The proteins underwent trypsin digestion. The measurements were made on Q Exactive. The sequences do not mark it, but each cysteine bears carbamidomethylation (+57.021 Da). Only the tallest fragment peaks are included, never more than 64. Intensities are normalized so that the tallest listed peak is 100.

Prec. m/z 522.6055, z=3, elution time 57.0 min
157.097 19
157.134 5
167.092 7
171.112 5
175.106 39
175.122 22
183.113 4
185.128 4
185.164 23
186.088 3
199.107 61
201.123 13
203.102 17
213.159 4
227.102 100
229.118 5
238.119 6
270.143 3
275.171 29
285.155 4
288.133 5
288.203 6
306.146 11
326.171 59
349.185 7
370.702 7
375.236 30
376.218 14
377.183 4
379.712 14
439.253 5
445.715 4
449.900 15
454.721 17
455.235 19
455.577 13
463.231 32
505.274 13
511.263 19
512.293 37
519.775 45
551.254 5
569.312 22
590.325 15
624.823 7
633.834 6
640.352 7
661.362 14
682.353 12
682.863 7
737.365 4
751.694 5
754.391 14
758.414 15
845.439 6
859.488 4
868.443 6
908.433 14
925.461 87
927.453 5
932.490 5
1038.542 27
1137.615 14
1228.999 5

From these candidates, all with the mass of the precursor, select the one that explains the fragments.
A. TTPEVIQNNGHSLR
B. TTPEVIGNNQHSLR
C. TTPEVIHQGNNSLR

Answer: B

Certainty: very high, 99%
Ion assignments: 171.112: int(IG); 175.106: a2; 175.122: y1; 183.113: int(SL-H2O); 185.164: int(VI-CO); 199.107: int(TP); 201.123: int(SL); 203.102: b2; 213.159: int(VI); 227.102: int(PE); 229.118: int(EV); 285.155: int(IGN); 288.203: y2; 326.171: int(PEV); 375.236: y3; 439.253: int(PEVI); 454.721: y8-NH3++; 463.231: y8++; 511.263: y9-NH3++; 512.293: y4; 519.775: y9++; 569.312: y10++; 624.823: y11-H2O++; 633.834: y11++; 640.352: y5; 682.353: y12++; 737.365: y6-NH3; 754.391: y6; 868.443: y7; 908.433: b9-H2O; 925.461: y8; 1038.542: y9; 1137.615: y10